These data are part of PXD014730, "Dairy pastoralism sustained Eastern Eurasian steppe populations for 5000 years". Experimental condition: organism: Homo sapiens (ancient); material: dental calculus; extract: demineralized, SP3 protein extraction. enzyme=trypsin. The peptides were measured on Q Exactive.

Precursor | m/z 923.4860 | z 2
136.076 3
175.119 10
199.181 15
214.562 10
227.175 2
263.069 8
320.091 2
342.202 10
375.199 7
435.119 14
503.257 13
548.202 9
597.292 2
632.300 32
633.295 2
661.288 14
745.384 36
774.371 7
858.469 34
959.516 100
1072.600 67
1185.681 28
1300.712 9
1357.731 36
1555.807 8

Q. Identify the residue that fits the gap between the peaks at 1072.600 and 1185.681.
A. The gap equals 113.081 and corresponds to leucine or isoleucine (L/I), which has a residue mass of 113.084.

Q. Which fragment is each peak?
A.
- y1, 175.12
- y3, 375.20
- y4, 503.26
- y5, 632.30
- y6, 745.38
- y7, 858.47
- y8, 959.52
- y9, 1072.60
- y10, 1185.68
- y11, 1300.71
- y12, 1357.73
- b2, 227.18
- b3, 342.20
- b6, 661.29
- b7, 774.37
- y14-CH4SO, 1555.81
- b6-CH4SO, 597.29
- a2, 199.18
- a6, 633.30
- int(DM[Oxidation]), 263.07
- int(DM[Oxidation]G), 320.09
- int(DM[Oxidation]GD), 435.12

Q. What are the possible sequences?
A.
1. ILDM[Oxidation]GDLLTLIEQAER	0.99

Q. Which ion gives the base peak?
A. The ion observed at m/z 959.516 is y8. It represents the last 8 residues (TLIEQAER), charge 1+.

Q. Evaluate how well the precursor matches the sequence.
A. The error is +1.1 ppm relative to the theoretical m/z of 923.4850.

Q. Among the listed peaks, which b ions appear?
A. b2, b3, b6 and b7.